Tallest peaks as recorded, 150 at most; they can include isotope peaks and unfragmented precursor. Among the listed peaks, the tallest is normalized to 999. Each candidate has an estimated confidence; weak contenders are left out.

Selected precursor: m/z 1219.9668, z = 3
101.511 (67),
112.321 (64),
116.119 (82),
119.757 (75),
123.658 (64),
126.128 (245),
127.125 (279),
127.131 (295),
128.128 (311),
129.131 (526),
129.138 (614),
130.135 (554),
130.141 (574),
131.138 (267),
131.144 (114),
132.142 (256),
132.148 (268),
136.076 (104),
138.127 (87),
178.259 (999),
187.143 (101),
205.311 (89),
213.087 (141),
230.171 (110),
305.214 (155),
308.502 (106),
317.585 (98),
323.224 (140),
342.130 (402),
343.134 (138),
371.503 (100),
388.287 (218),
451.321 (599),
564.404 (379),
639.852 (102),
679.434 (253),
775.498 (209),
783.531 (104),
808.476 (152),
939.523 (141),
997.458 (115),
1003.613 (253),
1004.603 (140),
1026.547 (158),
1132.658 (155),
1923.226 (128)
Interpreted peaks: {"451.321": "y_1 +K[TMTpro]", "564.404": "y_2 +I", "679.434": "y_3 +D", "808.476": "y_4 +E", "939.523": "y_5 +M", "1026.547": "y_6 +S", "775.498": "b_4", "1003.613": "b_6 +LD", "1132.658": "b_7 +E", "639.852": "b_8-NH3++", "187.143": "a_2", "213.087": "int PD", "342.130": "int PDE", "136.076": "immonium Y", "305.214": "intact tag", "126.128": "reporter", "127.125": "reporter", "127.131": "reporter", "128.128": "reporter", "129.131": "reporter", "129.138": "reporter", "130.135": "reporter", "130.141": "reporter", "131.138": "reporter", "131.144": "reporter", "132.142": "reporter", "132.148": "reporter", "343.134": "int PDE iso1"}
Best hit: TLQK[TMTpro]LDEYLNSPLPDEIDENSMEDIK[TMTpro]
Conf.: 0.90
Calculated mass: 3656.8628 Da
Error: +4.3 ppm
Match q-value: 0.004
From protein: Chloride intracellular channel protein 4 (Clic4, Q9QYB1)
Residues: 147-172
Protein's organism: Mus musculus
Order not fixed by the main ion series: T1-K4, L5-D6, Y8-N20

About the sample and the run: The sample was taken from Mus musculus. Recorded for this sample: material: heart. Cleavage enzyme: trypsin. The mass spectrometer used was Orbitrap Fusion Lumos, with HCD as the fragmentation method.